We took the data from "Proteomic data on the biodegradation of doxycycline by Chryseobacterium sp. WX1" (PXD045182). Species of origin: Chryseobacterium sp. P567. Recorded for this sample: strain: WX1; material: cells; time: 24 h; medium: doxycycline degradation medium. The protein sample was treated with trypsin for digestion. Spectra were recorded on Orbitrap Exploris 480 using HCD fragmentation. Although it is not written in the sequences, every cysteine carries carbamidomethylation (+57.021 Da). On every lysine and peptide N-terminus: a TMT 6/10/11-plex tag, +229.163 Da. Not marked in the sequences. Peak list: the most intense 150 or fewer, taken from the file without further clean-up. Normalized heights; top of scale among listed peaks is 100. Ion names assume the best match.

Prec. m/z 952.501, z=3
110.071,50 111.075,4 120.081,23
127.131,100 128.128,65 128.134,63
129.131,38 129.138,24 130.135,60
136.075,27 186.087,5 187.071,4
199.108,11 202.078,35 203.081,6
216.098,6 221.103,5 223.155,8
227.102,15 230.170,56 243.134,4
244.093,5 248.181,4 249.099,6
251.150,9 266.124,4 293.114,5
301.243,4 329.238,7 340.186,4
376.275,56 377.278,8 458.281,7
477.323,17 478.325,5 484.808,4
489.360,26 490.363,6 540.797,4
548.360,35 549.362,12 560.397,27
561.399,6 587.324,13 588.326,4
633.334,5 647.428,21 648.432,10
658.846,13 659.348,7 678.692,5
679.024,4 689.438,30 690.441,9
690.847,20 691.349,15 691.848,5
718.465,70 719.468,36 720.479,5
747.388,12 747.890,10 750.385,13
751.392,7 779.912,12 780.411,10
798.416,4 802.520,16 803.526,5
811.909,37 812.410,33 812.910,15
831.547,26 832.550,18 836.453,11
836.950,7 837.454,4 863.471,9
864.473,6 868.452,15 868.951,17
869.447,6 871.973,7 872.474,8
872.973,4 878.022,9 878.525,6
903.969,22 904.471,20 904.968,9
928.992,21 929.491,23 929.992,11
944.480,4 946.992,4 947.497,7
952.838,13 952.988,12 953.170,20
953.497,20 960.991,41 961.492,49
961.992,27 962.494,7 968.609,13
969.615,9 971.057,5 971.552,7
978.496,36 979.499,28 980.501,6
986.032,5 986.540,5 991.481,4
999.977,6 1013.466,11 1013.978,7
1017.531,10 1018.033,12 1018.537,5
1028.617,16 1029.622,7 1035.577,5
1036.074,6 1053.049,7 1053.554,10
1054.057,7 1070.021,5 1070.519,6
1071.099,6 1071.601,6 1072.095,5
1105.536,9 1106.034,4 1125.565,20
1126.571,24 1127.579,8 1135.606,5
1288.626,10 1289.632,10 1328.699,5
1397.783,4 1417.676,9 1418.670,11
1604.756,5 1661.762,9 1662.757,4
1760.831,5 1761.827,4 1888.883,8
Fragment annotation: 110.071 imm H, 111.075 imm H 13C, 120.081 imm F, 127.131 reporter ion, 128.128 reporter ion, 128.134 reporter ion, 129.131 reporter ion, 129.138 reporter ion, 130.135 reporter ion, 136.075 imm Y, 187.071 internal EG, 223.155 internal HI-CO, 230.170 tag ion, 244.093 internal GEG, 251.150 internal HI, 266.124 internal QH, 293.114 internal EY, 301.243 a1, 329.238 b1, 376.275 y1, 377.278 y1 13C, 458.281 b2, 477.323 y2, 478.325 y2 13C, 484.808 y7^2, 548.360 y3, 549.362 y3 13C, 587.324 b3, 588.326 b3 13C, 647.428 y4, 648.432 y4 13C, 718.465 y5, 719.468 y5 13C, 750.385 b4, 751.392 b4 13C, 831.547 y6, 832.550 y6 13C, 863.471 b5, 864.473 b5 13C, 968.609 y7, 969.615 y7 13C, 978.496 b6, 979.499 b6 13C, 980.501 b6 13C2, 1053.554 y17^2, 1054.057 y17^2 13C, 1125.565 b7, 1126.571 y18-NH3^2, 1288.626 b8, 1289.632 b8 13C, 1417.676 b9, 1418.670 b9 13C
Call: VEEYLDFYEGEGVQHIAVATK, 99%
Modifications: only the fixed ones
Elemental formula: C125[13C]8H201N27[15N]2O40
Monoisotopic mass: 2854.4795 Da
Share of listed intensity explained: 51%
Bonds covered: 16 of 20
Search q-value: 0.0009
Termini: one end was not made by the enzyme